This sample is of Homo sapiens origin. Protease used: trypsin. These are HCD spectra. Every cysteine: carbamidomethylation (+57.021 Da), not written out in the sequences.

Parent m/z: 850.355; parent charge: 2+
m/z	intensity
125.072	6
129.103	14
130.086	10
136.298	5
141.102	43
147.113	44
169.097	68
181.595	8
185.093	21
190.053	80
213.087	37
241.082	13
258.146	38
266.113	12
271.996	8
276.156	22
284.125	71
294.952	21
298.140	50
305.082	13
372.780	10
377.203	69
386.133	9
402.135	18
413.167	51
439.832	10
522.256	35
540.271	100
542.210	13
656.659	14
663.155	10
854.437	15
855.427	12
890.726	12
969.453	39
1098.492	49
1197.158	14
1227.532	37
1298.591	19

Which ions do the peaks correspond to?
  147.113 y_1 +K
  276.156 y_2 +E
  377.203 y_3 +T
  540.271 y_4 +Y
  854.437 y_7 +TNV
  969.453 y_8 +D
  1098.492 y_9 +E
  1227.532 y_10 +E
  1298.591 y_11 +A
  190.053 b_1 +(ac)-M(ox)
  305.082 b_2 +D
  402.135 b_3 +P
  129.103 y_1-H2O
  130.086 y_1-NH3
  258.146 y_2-H2O
  522.256 y_4-H2O
  241.082 b_2-CH4SO
  141.102 int PA-CO
  169.097 int PA
  185.093 int DP-CO
  213.087 int DP
  284.125 int DPA
  298.140 int PAE
  413.167 int DPAE
  542.210 int PAEED

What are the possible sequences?
(ac)-M(ox)DPAEEDTNVYTEK
Estimated confidence: high
Runners-up: none

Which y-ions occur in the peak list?
y1, y2, y3, y4, y7, y8, y9, y10 and y11.